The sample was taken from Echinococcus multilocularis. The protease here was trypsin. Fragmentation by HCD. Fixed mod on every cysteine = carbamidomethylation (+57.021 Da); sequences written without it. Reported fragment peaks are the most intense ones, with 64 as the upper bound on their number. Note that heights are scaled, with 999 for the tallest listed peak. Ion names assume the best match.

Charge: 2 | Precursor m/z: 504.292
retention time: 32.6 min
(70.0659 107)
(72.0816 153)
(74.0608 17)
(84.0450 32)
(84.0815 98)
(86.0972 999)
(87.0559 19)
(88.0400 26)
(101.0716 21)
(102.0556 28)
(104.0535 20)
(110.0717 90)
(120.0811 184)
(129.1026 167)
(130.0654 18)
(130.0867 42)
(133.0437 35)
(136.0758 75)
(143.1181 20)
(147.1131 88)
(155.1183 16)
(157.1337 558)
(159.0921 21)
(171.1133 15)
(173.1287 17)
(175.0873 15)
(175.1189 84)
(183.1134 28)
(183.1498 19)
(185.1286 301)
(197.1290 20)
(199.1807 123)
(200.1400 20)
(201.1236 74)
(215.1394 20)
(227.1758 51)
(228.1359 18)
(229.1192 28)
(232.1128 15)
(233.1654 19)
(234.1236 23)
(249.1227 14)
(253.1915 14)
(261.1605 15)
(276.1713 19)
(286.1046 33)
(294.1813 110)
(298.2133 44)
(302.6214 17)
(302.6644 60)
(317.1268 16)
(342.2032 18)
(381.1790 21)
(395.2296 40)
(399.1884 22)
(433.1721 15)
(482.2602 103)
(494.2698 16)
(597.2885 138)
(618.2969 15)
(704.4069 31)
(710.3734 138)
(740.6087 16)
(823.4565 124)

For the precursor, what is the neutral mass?
1006.569 Da, i.e. (m/z − 1.00728) × 2.

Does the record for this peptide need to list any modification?
None.

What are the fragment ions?
- 147.1131: y1
- 294.1813: y2
- 395.2296: y3
- 482.2602: y4
- 597.2885: y5
- 710.3734: y6
- 823.4565: y7
- 185.1286: b2
- 298.2133: b3
- 129.1026: y1-H2O
- 130.0867: y1-NH3
- 276.1713: y2-H2O
- 157.1337: a2
- 199.1807: internal LL-CO
- 201.1236: internal LD-CO
- 227.1758: internal LL
- 229.1192: internal LD
- 249.1227: internal TF
- 342.2032: internal LLD
- 74.0608: immonium T
- 84.0815: immonium K-NH3
- 86.0972: immonium L/I
- 88.0400: immonium D
- 120.0811: immonium F

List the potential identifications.
1. ALLLDSTFK (confident, 99%)

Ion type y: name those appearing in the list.
y1, y2, y3, y4, y5, y6 and y7.

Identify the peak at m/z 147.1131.
m/z 147.1131, ion y1, the last residue (K), charge 1+.